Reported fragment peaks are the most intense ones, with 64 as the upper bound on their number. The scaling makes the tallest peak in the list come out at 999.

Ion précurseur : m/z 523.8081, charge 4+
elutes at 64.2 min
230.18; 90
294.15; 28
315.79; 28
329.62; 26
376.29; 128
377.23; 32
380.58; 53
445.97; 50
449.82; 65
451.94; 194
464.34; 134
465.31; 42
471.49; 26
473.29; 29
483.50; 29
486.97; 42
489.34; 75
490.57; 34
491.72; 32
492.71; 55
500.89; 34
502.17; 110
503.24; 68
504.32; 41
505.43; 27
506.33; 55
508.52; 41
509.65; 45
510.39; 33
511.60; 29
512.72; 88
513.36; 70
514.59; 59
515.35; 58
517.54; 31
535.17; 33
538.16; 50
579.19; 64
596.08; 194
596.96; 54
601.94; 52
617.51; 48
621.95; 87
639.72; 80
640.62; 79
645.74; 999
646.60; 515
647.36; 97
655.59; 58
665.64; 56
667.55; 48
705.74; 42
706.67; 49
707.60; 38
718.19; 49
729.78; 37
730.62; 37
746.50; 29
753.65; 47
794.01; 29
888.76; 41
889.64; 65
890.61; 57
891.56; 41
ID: (tmt)-K(tmt)ATMQGDREQLK(tmt) - 99%
PTMs: a TMT 6/10/11-plex tag on the N-terminus, a TMT 6/10/11-plex tag on K1 and a TMT 6/10/11-plex tag on K12
Chemical formula: C81[13C]12H161N22[15N]3O26S
Calculated mass: 2091.2079 Da
Precursor error: -2.2 ppm
Cleavages seen: 5 of 11
Protein match: Activity-dependent neuroprotector homeobox protein (ADNP, Q9H2P0)
Residues: 1016-1027
Protein's organism: Homo sapiens
Precursor neutral mass: 2091.203 Da
Stretches of unproven order: K1-D7
Peaks accounted for:
- 376.29: y1
- 377.23: y1 isotope
- 451.94: y5 2+
- 489.34: y2
- 596.08: b7 2+
- 617.51: y3
- 746.50: y4

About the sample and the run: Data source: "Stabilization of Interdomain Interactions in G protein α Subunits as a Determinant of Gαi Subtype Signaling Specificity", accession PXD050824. The sample was taken from Homo sapiens. The protease used was trypsin. Tandem mass spectra were obtained on Orbitrap Fusion by means of CID fragmentation. Fragment tolerance: 0.5 m/z.